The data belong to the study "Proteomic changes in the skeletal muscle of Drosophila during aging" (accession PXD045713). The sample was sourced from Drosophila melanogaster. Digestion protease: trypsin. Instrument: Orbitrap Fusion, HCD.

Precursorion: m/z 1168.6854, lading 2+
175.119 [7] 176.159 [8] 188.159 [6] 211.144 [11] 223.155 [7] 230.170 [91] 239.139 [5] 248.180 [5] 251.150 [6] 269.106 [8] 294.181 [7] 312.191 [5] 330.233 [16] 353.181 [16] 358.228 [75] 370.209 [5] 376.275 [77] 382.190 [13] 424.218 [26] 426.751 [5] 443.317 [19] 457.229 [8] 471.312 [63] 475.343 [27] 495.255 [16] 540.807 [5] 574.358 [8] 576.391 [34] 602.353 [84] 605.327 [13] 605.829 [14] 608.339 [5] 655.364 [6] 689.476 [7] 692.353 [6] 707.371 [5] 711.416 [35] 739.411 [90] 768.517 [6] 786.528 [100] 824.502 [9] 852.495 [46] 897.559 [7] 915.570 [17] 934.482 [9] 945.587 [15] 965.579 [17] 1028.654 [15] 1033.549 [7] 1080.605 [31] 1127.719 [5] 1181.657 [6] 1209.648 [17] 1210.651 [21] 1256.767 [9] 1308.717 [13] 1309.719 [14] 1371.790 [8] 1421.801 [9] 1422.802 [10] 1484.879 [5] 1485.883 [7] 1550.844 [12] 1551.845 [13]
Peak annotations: 376.275 is y1 | 475.343 is y2 | 576.391 is y3 | 689.476 is y4 | 786.528 is y5 | 915.570 is y6 | 1028.654 is y7 | 1127.719 is y8 | 1256.767 is y9 | 1371.790 is y10 | 1484.879 is y11 | 358.228 is b1 | 471.312 is b2 | 602.353 is b3 | 739.411 is b4 | 852.495 is b5 | 965.579 is b6 | 1080.605 is b7 | 1209.648 is b8 | 605.327 is b8^2 | 1308.717 is b9 | 1421.801 is b10 | 1550.844 is b11 | 768.517 is y5-H2O | 897.559 is y6-H2O | 330.233 is a1 | 443.317 is a2 | 574.358 is a3 | 711.416 is a4 | 824.502 is a5 | 1181.657 is a8 | 211.144 is internal-PL | 223.155 is internal-HI-CO | 251.150 is internal-HI | 269.106 is internal-MH | 294.181 is internal-PLT-H2O | 312.191 is internal-PLT | 382.190 is internal-IMH | 457.229 is internal-IDEV | 230.170 is whole tag | 605.829 is b8^2 iso1 | 1210.651 is b8 iso1 | 1309.719 is b9 iso1 | 1422.802 is b10 iso1 | 1485.883 is y11 iso1 | 1551.845 is b11 iso1
Plausible peptides:
- [TMT6plex]-QIMHIIDEVLEPLTVK[TMT6plex] - 99%
Mods: a TMT 6/10/11-plex tag on the N-terminus and a TMT 6/10/11-plex tag on K16; Molecular formula: C101[13C]8H184N22[15N]2O29S; Monoisotopic mass: 2335.3591 Da; Explained intensity: 88%; Organism: Drosophila melanogaster